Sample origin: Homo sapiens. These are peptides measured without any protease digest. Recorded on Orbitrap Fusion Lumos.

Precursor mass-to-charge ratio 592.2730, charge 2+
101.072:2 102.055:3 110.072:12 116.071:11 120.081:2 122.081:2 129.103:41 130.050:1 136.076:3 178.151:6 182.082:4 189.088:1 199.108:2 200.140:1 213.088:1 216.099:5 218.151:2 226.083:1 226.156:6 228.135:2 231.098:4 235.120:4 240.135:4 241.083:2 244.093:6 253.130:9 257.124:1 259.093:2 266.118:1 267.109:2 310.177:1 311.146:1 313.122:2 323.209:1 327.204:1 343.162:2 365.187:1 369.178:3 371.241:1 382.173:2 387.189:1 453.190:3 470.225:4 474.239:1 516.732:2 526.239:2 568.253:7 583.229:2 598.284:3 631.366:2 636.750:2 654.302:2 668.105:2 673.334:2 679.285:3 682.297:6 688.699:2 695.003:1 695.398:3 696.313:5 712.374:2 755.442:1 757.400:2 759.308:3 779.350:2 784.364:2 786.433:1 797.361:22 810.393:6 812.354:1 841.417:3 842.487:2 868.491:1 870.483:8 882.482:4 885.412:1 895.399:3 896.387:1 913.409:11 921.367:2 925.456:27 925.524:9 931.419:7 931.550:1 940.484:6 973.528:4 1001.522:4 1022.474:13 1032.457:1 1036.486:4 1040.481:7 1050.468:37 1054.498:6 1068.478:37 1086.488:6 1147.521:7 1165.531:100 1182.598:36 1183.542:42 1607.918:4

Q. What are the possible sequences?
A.
#1 EEKTQWEHP: 99%

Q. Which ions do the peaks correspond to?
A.
101.072  imm. Q
102.055  a_1
110.072  imm. H
116.071  y_1
231.098  a_2
235.120  y_2-H2O
241.083  b_2-H2O
253.130  y_2
259.093  b_2
369.178  b_3-H2O
382.173  y_3
387.189  b_3
453.190  internal WEH
470.225  b_4-H2O
568.253  y_4
598.284  b_5-H2O
679.285  y_5-NH3
696.313  y_5
779.350  y_6-H2O
784.364  b_6-H2O
797.361  y_6
913.409  b_7-H2O
925.456  y_7
931.419  b_7
1036.486  y_8-H2O
1040.481  a_8
1050.468  b_8-H2O
1054.498  y_8
1068.478  b_8
1183.542  precursor

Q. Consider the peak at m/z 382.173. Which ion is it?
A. For m/z 382.173, the assignment is y_3: the last 3 residues (EHP), charge 1+.

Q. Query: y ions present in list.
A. y1, y2, y3, y4, y5, y6, y7 and y8.

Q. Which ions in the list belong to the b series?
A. b2, b3, b7 and b8.

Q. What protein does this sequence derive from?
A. WW domain-containing oxidoreductase (WWOX, Q9NZC7), residues 39 to 47.